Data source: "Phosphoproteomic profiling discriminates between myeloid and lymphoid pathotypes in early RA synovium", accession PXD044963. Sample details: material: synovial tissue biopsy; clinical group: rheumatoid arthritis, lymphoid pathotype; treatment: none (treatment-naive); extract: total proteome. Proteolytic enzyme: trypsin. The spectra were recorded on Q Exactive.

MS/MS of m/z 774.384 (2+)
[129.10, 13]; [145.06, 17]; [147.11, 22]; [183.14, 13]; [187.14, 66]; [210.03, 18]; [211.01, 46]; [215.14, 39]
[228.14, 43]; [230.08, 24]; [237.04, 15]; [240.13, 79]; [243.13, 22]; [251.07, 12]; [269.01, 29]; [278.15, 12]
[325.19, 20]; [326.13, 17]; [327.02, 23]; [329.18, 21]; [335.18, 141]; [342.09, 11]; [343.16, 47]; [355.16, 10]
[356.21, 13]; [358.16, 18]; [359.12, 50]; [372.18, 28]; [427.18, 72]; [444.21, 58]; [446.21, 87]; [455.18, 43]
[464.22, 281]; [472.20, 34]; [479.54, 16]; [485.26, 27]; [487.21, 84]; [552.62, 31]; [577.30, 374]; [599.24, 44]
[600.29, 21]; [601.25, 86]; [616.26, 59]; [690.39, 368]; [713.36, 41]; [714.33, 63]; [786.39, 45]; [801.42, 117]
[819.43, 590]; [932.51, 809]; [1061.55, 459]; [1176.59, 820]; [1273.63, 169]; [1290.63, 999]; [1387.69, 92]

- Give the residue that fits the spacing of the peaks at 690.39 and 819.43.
  Gap: 129.04 | Match: glutamate (E) | Residue mass: 129.04

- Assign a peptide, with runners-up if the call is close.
  (+43.01)-TLNDELEIIEGMK 85% or anything else 15%

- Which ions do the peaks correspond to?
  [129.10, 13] [y(1)-H2O]; [145.06, 17] [b(1)]; [147.11, 22] [y(1)]; [183.14, 13] [unknown]; [187.14, 66] [unknown]; [210.03, 18] [unknown]; [211.01, 46] [unknown]; [215.14, 39] [int(EL-CO)]
[228.14, 43] [int(LN)]; [230.08, 24] [int(ND)]; [237.04, 15] [unknown]; [240.13, 79] [b(2)-H2O]; [243.13, 22] [int(EL)]; [251.07, 12] [unknown]; [269.01, 29] [unknown]; [278.15, 12] [y(2)]
[325.19, 20] [unknown]; [326.13, 17] [unknown]; [327.02, 23] [unknown]; [329.18, 21] [unknown]; [335.18, 141] [y(3)]; [342.09, 11] [unknown]; [343.16, 47] [int(LND)]; [355.16, 10] [b(3)-NH3]
[356.21, 13] [unknown]; [358.16, 18] [int(DEL)]; [359.12, 50] [int(NDE)]; [372.18, 28] [unknown]; [427.18, 72] [unknown]; [444.21, 58] [unknown]; [446.21, 87] [unknown]; [455.18, 43] [unknown]
[464.22, 281] [y(4)]; [472.20, 34] [int(LNDE)]; [479.54, 16] [unknown]; [485.26, 27] [int(ELEI)]; [487.21, 84] [unknown]; [552.62, 31] [unknown]; [577.30, 374] [y(5)]; [599.24, 44] [unknown]
[600.29, 21] [unknown]; [601.25, 86] [unknown]; [616.26, 59] [b(5)]; [690.39, 368] [y(6)]; [713.36, 41] [unknown]; [714.33, 63] [unknown]; [786.39, 45] [unknown]; [801.42, 117] [y(7)-H2O]
[819.43, 590] [y(7)]; [932.51, 809] [y(8)]; [1061.55, 459] [y(9)]; [1176.59, 820] [y(10)]; [1273.63, 169] [unknown]; [1290.63, 999] [y(11)]; [1387.69, 92] [unknown]

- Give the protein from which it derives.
  60 kDa heat shock protein, mitochondrial (HSPD1, P10809), residues 206 to 218.